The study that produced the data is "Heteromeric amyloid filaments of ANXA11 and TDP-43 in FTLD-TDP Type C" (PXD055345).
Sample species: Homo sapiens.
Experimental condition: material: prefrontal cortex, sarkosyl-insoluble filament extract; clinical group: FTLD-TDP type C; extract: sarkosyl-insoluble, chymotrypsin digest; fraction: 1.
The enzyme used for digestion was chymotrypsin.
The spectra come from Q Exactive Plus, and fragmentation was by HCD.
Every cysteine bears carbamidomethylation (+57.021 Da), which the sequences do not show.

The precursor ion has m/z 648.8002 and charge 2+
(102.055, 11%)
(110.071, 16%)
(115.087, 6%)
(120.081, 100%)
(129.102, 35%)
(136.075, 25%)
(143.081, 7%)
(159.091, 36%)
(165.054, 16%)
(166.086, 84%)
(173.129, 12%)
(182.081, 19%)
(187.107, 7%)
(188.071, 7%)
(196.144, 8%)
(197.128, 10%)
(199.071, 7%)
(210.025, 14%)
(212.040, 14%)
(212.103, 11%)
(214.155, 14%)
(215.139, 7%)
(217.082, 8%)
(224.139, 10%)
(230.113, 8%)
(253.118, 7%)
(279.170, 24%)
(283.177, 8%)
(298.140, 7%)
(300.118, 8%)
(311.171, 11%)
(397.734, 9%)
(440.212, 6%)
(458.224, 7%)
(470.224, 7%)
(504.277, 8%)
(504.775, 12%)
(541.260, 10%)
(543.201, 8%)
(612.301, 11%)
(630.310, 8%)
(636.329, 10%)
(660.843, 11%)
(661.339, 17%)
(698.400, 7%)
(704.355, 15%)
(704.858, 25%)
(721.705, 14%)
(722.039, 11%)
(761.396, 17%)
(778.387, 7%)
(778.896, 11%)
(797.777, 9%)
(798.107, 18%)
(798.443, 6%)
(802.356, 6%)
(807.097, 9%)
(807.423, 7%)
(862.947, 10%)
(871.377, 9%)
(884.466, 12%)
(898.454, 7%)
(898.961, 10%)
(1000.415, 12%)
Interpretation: AASVETAGDSELF
Confidence: 99%
Precursor mass error: -1.8 ppm | Bonds covered: 7 of 12 | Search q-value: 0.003 | Source protein: Fascin (FSCN1, Q16658) | Position in protein: 364-376 | Measured neutral mass: 1295.586 Da | Order not shown by the fragments: V4-E5, T6-A7, G8-D9, S10-E11
Peaks accounted for: 166.086 (y1), 279.170 (y2), 143.081 (b2), 230.113 (b3), 458.224 (b5), 630.310 (b7), 802.356 (b9), 212.103 (b3-18), 311.171 (b4-18), 440.212 (b5-18), 541.260 (b6-18), 612.301 (b7-18), 871.377 (b10-18), 1000.415 (b11-18), 115.087 (a2), 102.055 (E immonium), 120.081 (F immonium)